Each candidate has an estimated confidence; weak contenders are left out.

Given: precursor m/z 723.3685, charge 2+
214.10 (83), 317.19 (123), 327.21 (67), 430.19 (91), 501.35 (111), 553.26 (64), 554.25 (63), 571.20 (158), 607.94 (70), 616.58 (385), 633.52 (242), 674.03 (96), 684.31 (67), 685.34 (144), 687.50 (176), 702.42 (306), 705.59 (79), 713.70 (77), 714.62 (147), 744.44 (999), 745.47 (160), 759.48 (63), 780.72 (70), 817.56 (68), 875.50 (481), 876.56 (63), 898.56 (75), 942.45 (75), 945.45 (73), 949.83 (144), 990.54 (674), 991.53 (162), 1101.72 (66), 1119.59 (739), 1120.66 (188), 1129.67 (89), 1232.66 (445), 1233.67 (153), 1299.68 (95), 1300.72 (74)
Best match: VNIEDMGADALGIK
Confidence in the match: 99%
PTMs: none; Molecular formula: C61H104N16O22S; Monoisotopic mass: 1444.7232 Da; Precursor mass error: -0.5 ppm; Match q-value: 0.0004; Protein match: Flagellin (hag, P02968); Neutral mass: 1444.722 Da
Marked peaks:
* 214.10 = b2
* 317.19 = y3
* 327.21 = b3
* 430.19 = y4
* 501.35 = y5
* 553.26 = b5-H2O
* 571.20 = b5
* 607.94 = y12-H2O++
* 616.58 = y6
* 674.03 = y13++
* 684.31 = b6-H2O
* 685.34 = b6-NH3
* 687.50 = y7
* 702.42 = b6
* 714.62 = p-H2O++
* 744.44 = y8
* 745.47 = y8 M+1
* 759.48 = b7
* 875.50 = y9
* 876.56 = y9 M+1
* 945.45 = b9
* 990.54 = y10
* 991.53 = y10 M+1
* 1119.59 = y11
* 1120.66 = y11 M+1
* 1129.67 = b11
* 1232.66 = y12
* 1233.67 = y12 M+1
* 1299.68 = b13
* 1300.72 = b13 M+1

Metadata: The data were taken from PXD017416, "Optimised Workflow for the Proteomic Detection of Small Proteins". Origin (species): Bacillus subtilis subsp. subtilis str. 168. Sample details: strain: 168 trp+; material: cells (intracellular proteins); extract: Lys-C digest; method: LTQ Orbitrap Elite, CID. Method used for fragmentation: CID. Fragment masses are of low resolution, good to about 0.5 m/z.